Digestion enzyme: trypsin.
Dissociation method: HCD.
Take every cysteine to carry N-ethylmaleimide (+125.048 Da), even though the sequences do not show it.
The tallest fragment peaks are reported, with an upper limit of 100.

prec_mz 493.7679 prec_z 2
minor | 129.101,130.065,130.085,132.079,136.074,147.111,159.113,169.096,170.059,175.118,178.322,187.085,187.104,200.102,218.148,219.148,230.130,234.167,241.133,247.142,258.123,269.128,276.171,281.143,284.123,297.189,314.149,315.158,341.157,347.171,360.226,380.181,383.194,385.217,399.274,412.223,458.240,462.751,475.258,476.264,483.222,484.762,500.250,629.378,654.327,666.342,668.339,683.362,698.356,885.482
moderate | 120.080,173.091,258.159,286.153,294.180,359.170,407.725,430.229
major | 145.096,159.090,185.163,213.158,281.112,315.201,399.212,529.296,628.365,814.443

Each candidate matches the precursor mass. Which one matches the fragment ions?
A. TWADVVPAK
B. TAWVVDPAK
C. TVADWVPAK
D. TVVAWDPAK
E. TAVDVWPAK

TAWVVDPAK, labeled B.

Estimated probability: 99%
Assigned peaks:
m/z 129.10: y1-H2O+
m/z 130.09: y1-NH3+
m/z 145.10: a2+
m/z 147.11: y1+
m/z 159.09: immonium W
m/z 169.10: int PA
m/z 173.09: b2+
m/z 218.15: y2+
m/z 230.13: int AW-CO
m/z 258.12: int AW
m/z 258.16: int WV-CO
m/z 284.12: int DPA
m/z 286.15: int WV
m/z 297.19: y3-H2O+
m/z 315.20: y3+
m/z 341.16: b3-H2O+
m/z 359.17: b3+
m/z 383.19: int VDPA
m/z 399.21: y7-NH3++
m/z 407.73: y7++
m/z 412.22: y4-H2O+
m/z 430.23: y4+
m/z 458.24: b4+
m/z 484.76: precursor-H2O++
m/z 500.25: int WVVD
m/z 529.30: y5+
m/z 628.37: y6+
m/z 654.33: b6-H2O+
m/z 814.44: y7+
m/z 885.48: y8+